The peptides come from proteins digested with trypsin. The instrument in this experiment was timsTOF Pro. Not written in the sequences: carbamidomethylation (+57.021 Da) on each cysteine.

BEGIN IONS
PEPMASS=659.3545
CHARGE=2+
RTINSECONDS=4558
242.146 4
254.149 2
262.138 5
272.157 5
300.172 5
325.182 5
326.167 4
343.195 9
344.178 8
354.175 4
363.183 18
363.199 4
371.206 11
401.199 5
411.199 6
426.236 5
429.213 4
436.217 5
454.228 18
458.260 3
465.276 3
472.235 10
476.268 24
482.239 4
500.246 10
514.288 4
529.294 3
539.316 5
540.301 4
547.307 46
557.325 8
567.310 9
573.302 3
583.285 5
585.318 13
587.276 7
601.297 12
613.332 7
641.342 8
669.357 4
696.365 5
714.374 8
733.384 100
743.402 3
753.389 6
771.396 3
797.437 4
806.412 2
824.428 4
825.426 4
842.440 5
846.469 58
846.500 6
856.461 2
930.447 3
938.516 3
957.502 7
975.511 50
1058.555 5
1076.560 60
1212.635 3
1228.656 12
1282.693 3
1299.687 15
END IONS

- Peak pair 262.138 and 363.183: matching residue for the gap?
  The separation is 101.045, consistent with threonine (T) at residue mass 101.048.

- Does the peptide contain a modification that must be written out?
  No reportable modification.

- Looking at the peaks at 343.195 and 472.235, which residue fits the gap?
  The distance between the peaks is 129.040, which fits the residue mass of glutamate (E), 129.043.

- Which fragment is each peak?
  {"262.138": "y2", "363.183": "y3", "476.268": "y4", "547.307": "y5", "733.384": "y6", "846.469": "y7", "975.511": "y8", "1076.560": "y9", "242.146": "b3", "343.195": "b4", "472.235": "b5", "585.318": "b6", "771.396": "b7", "842.440": "b8", "458.260": "y4-H2O", "529.294": "y5-H2O", "957.502": "y8-H2O", "1058.555": "y9-H2O", "1228.656": "y11-H2O", "325.182": "b4-H2O", "454.228": "b5-H2O", "567.310": "b6-H2O", "753.389": "b7-H2O", "824.428": "b8-H2O", "557.325": "a6", "743.402": "a7", "254.149": "GLT-H2O internal", "272.157": "GLT internal", "326.167": "LTE-H2O internal", "344.178": "LTE internal", "371.206": "LWA internal", "401.199": "GLTE internal", "411.199": "ELW-H2O internal", "429.213": "ELW internal", "500.246": "ELWA internal", "825.426": "b8-H2O isotope"}

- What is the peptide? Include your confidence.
  AGLTELWAITDK (99%)

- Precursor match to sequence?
  m/z calculated: 659.3561. Resulting error: -2.4 ppm.